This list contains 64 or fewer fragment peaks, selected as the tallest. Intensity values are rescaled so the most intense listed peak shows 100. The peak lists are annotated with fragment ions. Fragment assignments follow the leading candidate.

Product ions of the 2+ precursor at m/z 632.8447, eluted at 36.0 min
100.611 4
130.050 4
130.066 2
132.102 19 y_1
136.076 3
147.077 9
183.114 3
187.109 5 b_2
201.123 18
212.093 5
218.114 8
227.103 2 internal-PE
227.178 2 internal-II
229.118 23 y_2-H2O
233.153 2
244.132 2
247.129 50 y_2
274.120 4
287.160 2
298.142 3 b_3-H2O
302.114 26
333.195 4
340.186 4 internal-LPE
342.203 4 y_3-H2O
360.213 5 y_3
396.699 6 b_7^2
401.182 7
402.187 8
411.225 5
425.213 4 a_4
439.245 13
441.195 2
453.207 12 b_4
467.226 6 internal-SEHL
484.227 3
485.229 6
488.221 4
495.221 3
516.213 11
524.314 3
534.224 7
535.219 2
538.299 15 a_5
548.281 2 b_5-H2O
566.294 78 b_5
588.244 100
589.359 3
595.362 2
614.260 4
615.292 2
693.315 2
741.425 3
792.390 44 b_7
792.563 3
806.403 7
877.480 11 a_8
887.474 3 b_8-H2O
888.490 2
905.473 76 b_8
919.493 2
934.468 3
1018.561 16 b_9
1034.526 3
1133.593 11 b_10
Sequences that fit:
- VSEHLPEIIDL [confident, 99%]
Mods: none; Elemental formula: C57H93N13O19; Monoisotopic mass: 1263.6711 Da; Precursor mass error: +3.0 ppm; Matched intensity: 57%; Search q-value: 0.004; From protein: Cysteine--tRNA ligase (cysS, A0A1M6G3N2); Neutral mass: 1263.675 Da; Cleavage: one end was not made by the enzyme; Order not shown by the fragments: V1-S2, E3-H4, P6-E7

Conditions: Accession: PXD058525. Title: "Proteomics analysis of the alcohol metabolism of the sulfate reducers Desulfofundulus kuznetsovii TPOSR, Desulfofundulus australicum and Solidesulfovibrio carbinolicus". Experimental condition: organism: Desulfofundulus kuznetsovii; strain: TPOSR; material: cells; genotype: wild type; treatment: electron donor: lactate (control); dose: 20 mM; time: mid-exponential phase; setting: 55 °C. Proteolysis was carried out with trypsin. These are HCD spectra acquired on Orbitrap Exploris 480.